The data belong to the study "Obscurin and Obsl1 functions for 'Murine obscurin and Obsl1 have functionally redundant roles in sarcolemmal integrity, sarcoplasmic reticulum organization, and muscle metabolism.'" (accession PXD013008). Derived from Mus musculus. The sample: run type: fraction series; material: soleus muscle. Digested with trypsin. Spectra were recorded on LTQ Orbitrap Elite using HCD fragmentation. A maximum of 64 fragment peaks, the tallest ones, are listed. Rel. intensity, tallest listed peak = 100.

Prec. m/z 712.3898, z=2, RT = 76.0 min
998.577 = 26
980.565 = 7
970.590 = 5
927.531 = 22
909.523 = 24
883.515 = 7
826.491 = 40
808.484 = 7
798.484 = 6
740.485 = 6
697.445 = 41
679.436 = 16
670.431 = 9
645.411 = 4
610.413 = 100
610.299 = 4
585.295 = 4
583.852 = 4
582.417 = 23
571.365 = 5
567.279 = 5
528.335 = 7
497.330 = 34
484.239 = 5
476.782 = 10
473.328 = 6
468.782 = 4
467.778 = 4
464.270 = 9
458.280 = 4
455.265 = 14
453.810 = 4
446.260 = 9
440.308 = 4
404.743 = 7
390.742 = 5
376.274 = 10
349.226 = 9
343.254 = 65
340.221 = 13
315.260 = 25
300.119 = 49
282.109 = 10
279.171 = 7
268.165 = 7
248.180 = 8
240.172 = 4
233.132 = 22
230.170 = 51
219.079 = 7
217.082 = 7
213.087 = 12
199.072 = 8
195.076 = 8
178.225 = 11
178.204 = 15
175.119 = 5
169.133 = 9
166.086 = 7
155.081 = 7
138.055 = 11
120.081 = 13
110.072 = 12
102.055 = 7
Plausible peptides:
- (+229.16)-LPGISETAM(+15.99)IF [99%]
From protein: Succinate dehydrogenase [ubiquinone] flavoprotein subunit, mitochondrial (Sdha, Q8K2B3)
Residues: 380-390
Observed mass: 1422.765 Da
Order not fixed by the main ion series: none
Annotation:
| m/z | ion |
|---|---|
| 102.055 | imm E |
| 120.081 | imm F |
| 155.081 | int(PG) |
| 166.086 | y1 |
| 199.072 | int(SE-H2O) |
| 217.082 | int(SE) |
| 219.079 | int(AM(+15.99)) |
| 230.170 | intact tag |
| 268.165 | int(PGI) |
| 279.171 | y2 |
| 315.260 | a1 |
| 343.254 | b1 |
| 440.308 | b2 |
| 484.239 | int(PGISE) |
| 497.330 | b3 |
| 582.417 | a4 |
| 610.413 | b4 |
| 679.436 | b5-H2O |
| 697.445 | b5 |
| 808.484 | b6-H2O |
| 826.491 | b6 |
| 909.523 | b7-H2O |
| 927.531 | b7 |
| 980.565 | b8-H2O |
| 998.577 | b8 |